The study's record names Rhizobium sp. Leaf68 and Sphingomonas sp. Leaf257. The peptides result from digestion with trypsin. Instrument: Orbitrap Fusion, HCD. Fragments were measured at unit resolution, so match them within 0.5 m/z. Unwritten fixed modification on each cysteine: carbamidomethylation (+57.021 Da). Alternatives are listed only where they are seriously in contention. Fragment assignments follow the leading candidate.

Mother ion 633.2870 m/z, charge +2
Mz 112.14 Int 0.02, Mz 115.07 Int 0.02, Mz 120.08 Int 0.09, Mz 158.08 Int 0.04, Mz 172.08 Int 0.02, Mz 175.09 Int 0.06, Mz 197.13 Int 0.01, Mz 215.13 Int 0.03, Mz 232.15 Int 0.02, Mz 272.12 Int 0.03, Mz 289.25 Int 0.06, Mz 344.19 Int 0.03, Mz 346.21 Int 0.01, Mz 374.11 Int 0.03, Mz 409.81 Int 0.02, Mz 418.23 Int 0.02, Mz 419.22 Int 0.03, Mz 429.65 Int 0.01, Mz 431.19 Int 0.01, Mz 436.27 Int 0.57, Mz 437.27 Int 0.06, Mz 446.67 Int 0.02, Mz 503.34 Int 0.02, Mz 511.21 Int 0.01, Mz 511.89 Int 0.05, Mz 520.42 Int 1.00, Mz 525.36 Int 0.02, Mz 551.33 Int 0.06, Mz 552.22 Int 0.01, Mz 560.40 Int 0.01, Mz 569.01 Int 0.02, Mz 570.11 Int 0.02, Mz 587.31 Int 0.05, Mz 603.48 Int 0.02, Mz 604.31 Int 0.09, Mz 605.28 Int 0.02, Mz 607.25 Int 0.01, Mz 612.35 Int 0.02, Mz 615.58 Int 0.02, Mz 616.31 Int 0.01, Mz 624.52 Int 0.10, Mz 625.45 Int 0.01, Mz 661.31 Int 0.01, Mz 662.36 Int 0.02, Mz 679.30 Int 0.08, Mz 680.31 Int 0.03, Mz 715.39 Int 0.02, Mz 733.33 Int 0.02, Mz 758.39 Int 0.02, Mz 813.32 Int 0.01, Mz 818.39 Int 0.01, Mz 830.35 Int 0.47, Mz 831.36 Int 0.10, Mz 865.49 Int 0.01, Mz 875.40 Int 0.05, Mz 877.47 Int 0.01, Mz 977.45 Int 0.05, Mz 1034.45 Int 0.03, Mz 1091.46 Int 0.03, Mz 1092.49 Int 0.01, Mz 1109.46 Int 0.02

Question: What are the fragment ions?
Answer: 120.08 imm F | 158.08 y1-NH3 | 175.09 y1 | 215.13 y2-NH3 | 232.15 y2 | 272.12 y3-NH3 | 289.25 y3 | 374.11 b3 | 419.22 y4-NH3 | 436.27 y4 | 437.27 y4 isotope | 520.42 y9++ | 551.33 y5 | 552.22 y5 isotope | 587.31 b5 | 624.52 precursor-H2O++ | 662.36 y6-NH3 | 679.30 y6 | 680.31 y6 isotope | 830.35 b7 | 831.36 b7 isotope | 875.40 y8-NH3 | 977.45 b8 | 1034.45 b9 | 1091.46 b10 | 1092.49 b10 isotope

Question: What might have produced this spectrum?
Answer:
  (-17.03)-QDFGRQDFGGR: 99%